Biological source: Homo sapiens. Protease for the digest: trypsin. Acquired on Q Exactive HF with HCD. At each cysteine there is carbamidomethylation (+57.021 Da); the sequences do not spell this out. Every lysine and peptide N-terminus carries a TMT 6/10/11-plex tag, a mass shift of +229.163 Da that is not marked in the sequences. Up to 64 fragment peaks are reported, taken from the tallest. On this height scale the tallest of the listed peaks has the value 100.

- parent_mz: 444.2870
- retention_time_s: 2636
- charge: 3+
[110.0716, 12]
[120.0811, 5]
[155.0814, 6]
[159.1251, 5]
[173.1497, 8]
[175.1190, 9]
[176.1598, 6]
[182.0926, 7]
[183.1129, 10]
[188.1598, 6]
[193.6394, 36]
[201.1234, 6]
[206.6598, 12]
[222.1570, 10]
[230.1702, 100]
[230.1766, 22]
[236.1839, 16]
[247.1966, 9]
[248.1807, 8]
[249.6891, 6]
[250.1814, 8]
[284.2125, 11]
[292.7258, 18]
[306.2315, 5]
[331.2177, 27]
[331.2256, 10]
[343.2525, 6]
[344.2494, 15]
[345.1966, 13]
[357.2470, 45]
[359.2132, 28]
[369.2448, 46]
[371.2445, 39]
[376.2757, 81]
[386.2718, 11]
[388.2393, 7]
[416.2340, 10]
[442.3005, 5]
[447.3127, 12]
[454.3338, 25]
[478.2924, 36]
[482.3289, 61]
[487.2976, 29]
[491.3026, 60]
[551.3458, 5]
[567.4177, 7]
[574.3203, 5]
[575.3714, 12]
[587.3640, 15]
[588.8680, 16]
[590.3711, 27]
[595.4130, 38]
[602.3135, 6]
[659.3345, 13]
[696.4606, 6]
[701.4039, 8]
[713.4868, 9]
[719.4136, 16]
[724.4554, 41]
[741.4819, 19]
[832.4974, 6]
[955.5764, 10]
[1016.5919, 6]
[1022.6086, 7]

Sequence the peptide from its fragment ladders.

The precursor sits at m/z 444.2870 with charge 3+, so the neutral mass is 1329.839 Da.

y-ion series, C-terminus onward, starting at 19.018 (water plus a proton):
y1 376.2757: +357.2579 = K(+229.16)
y2 491.3026: +115.0269 = D
y3 590.3711: +99.0685 = V
y4 719.4136: +129.0425 = E
y5 832.4974: +113.0838 = L/I
The gap from the last y ion to the whole peptide (MH+) is 498.35, which corresponds to a gap, perhaps L/I + R, after taking off the terminal +229.16

Stepping through the b ions from the N-terminus, beginning from a proton (1.007):
b1 386.2718: +385.2645 = R with the terminal +229.16
b(n) 741.4819: +355.2101 = residues not identified by this step
b(n) 955.5764: +214.0945 = a gap, perhaps D + V
MH+ - H2O - last b ion: 357.26 = K(+229.16)

The complement of y 832.4974 lies 113.08 from b 386.2718: L/I

The matching peptide is RLIEVDK; 1329.839 Da is its calculated mass. The mass differences alone cannot distinguish L from I.

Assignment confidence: very strong
Annotation:
376.28 → y1
491.30 → y2
590.37 → y3
719.41 → y4
832.50 → y5
386.27 → b1
193.64 → b1(2+)
250.18 → b2(2+)
741.48 → b4
371.24 → b4(2+)
955.58 → b6
478.29 → b6(2+)
701.40 → y4-H2O
482.33 → b2-NH3
595.41 → b3-NH3
724.46 → b4-NH3
713.49 → a4
230.17 → whole tag